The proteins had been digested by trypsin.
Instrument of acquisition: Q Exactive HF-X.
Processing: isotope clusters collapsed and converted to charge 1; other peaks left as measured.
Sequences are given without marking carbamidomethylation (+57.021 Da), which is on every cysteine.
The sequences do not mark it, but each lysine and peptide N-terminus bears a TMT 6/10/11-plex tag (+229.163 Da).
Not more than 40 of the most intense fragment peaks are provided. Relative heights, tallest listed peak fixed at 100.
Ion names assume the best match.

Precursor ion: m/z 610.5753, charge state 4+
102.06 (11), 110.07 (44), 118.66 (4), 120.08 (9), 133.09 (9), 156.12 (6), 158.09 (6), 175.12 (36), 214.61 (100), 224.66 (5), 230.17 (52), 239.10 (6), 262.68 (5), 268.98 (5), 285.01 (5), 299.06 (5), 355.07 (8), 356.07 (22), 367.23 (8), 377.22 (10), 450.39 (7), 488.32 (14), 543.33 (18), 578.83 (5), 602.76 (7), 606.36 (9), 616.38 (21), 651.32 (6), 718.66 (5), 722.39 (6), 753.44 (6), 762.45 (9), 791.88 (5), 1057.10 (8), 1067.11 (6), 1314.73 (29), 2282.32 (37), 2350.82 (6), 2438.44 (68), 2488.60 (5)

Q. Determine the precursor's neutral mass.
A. Neutral mass: 2438.272 Da; formula: (m/z − 1.00728) × 4.

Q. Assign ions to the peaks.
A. 175.12 y(1), 488.32 y(4), 616.38 y(5), 753.44 y(6), 377.22 y(6)^2, 367.23 b(1), 543.33 b(5)^2, 1314.73 b(7), 722.39 b(8)^2, 651.32 b(12)^3, 158.09 y(1)-17, 102.06 imm. E, 110.07 imm. H, 120.08 imm. F, 230.17 cleaved tag

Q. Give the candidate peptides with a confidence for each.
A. {"HFKVDNDENEHQLSLR": "99%"}

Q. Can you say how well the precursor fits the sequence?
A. +0.5 ppm, based on a calculated m/z of 610.5750.

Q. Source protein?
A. Nucleophosmin (NPM1, P06748), residues 30 to 45.

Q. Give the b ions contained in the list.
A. b1, b5, b7, b8 and b12.